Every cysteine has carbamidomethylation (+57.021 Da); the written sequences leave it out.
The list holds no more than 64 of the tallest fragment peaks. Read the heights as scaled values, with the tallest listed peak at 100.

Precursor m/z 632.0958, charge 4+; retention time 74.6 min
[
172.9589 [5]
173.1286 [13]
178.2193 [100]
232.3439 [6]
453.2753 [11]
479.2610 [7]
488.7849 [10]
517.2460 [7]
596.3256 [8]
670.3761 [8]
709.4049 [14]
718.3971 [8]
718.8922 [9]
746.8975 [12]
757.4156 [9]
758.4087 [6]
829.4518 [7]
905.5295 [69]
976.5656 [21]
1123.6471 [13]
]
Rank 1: SLK(gg)SVQLYGPTNFAPVINHVAR
Reliability: 90%
Not ruled out: none close
Mods: a diglycine remnant of ubiquitin on K3; Chemical formula: C114H181N33O32; Matched intensity: 60%; Backbone bonds with an ion: 8 of 21; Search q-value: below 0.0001; From protein: Copine-8 (CPNE8, Q86YQ8); Residues: 403-424; Measured neutral mass: 2524.354 Da; Residues whose order the peaks leave open: S1-Q6, L7-Y8, P10-N12, P15-V16, N18-R22
Assigned peaks: y5 596.3256; y6 709.4049; y8 905.5295; y8²⁺ 453.2753; y9 976.5656; y9²⁺ 488.7849; y10 1123.6471; y13²⁺ 718.3971; y13³⁺ 479.2610; y14²⁺ 746.8975; b6 757.4156; a2 173.1286; y13²⁺+i 718.8922

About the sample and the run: Sample source (organism): Homo sapiens. The sample: strain: HEK293T; material: cells; genotype: mysterin ATPase mutant (K2426A/K2775A) overexpression; extract: K-ε-GG ubiquitin remnant peptide enrichment. Protein cleavage by trypsin. MS2 spectra: HCD, acquired on Orbitrap Fusion Lumos.